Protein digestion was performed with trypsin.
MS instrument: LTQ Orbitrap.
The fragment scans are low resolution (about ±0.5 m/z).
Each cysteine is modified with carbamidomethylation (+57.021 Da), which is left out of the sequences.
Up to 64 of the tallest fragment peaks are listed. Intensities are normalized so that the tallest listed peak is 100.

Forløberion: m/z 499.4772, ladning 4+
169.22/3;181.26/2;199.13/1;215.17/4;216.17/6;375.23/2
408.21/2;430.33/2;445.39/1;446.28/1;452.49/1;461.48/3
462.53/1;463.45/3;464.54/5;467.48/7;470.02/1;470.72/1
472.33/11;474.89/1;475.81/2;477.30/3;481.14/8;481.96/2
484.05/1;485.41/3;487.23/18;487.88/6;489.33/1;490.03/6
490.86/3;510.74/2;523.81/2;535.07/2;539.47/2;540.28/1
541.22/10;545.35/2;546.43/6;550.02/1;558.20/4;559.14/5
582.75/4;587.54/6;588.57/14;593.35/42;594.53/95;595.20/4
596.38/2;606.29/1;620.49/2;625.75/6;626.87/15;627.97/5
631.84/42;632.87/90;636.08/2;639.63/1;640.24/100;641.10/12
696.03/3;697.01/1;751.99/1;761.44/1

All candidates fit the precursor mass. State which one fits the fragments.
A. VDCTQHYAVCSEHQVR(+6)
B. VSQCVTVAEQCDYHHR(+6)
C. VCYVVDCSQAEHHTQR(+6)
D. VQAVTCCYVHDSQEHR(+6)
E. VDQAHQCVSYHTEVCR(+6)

A, that is, VDCTQHYAVCSEHQVR(+6). Looking at matched b and y ions, we get 18 for A, 5 for B, 3 for C, 4 for D and 8 for E.

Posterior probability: 99%
Assigned peaks:
m/z 594.53: y14+++
m/z 632.87: y15+++
m/z 626.87: y15-H2O+++
m/z 541.22: y13+++
m/z 546.43: y9++
m/z 215.17: b2+
m/z 510.74: y8++
m/z 545.35: y4+
m/z 375.23: b3+